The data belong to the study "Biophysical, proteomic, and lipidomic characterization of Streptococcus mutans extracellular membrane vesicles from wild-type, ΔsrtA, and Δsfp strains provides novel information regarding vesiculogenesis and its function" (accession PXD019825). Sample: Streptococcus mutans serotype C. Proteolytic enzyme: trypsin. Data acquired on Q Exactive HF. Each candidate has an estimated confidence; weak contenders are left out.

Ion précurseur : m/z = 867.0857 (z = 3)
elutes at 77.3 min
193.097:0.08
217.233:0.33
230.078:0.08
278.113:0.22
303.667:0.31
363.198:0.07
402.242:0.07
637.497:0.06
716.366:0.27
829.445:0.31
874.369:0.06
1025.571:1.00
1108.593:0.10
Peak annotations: 1025.571: y10, 829.445: y8, 716.366: y7, 278.113: b3, 193.097: a2, 402.242: y4
Rank 1: GYGIMNHTFDKYM(+15.99)PVINAEIGGR - 0.35; GYGIM(+15.99)NHTFDKYMPVINAEIGGR - 0.25
Localization is not certain.